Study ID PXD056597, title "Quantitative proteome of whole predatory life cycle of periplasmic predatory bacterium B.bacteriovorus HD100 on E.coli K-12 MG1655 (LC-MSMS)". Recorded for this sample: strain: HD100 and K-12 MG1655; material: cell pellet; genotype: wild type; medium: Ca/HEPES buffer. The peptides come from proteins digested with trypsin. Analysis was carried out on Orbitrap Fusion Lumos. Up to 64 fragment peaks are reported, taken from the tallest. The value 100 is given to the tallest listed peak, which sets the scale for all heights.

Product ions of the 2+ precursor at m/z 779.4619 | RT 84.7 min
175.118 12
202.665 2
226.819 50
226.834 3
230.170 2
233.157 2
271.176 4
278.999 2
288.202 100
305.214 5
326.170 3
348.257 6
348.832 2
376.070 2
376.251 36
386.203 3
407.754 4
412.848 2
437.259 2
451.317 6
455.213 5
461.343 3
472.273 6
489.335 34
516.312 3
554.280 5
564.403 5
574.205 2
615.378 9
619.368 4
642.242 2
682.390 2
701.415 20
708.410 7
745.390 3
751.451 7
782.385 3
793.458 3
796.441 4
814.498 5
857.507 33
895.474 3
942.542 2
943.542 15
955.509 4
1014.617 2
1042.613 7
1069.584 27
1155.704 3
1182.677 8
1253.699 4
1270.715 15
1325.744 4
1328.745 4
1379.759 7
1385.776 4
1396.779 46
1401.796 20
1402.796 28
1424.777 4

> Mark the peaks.
y1 +R (175.118) | y2 +L (288.202) | y4 +ID (516.312) | y5 +V (615.378) | y7 +IE (857.507) | y9 +PD (1069.584) | y10 +L (1182.677) | b1 +(+304.21)-A (376.251) | b2 +L (489.335) | b4 +PD (701.415) | b5 +I (814.498) | b6 +E (943.542) | b7 +V (1042.613) | b8 +I (1155.704) | b9 +D (1270.715) | y2-NH3 (271.176) | y3-NH3 (386.203) | y8-NH3 (955.509) | a1 (348.257) | a2 (461.343) | a7 (1014.617) | internal LPD (326.170) | internal PDIE (455.213) | internal PDIEV (554.280) | tag ion (305.214)

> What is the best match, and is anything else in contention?
(+304.21)-ALPDIEVIDLR [99%]

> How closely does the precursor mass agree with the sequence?
Error -0.4 ppm vs. calculated m/z 779.4622.

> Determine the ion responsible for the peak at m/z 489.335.
mz=489.335; ion=b2; description=the first 2 residues (AL), charge 1+

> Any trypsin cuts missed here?
None present.